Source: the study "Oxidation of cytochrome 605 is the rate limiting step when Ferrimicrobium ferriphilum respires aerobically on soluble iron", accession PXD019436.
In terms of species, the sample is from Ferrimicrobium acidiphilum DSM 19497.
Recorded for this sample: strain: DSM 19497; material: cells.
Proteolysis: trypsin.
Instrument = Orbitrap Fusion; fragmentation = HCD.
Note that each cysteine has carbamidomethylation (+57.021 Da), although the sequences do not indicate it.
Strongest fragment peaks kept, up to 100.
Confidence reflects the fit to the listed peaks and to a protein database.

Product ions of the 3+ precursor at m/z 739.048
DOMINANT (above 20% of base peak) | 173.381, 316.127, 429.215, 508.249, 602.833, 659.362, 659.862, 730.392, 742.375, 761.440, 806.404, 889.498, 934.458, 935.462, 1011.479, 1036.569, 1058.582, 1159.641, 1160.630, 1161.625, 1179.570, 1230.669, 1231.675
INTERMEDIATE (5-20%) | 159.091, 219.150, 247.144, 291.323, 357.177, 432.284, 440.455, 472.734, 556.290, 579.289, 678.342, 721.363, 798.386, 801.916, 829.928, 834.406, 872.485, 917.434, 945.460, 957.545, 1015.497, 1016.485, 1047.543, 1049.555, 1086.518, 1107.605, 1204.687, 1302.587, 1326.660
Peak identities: 432.284 y4, 602.833 y11²⁺, 742.375 b6, 761.440 y7, 889.498 y8, 1011.479 b9, 1036.569 y9, 1107.605 y10, 1179.570 b11
Putative IDs:
1. KSYSLYGPDPAFQSEITALK (0.90)
Chemical formula: C102H155N23O32
Calculated mass: 2214.1208 Da
Explained intensity: 25%
Backbone bonds with an ion: 7 of 19
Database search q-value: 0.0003
Observed mass: 2214.122 Da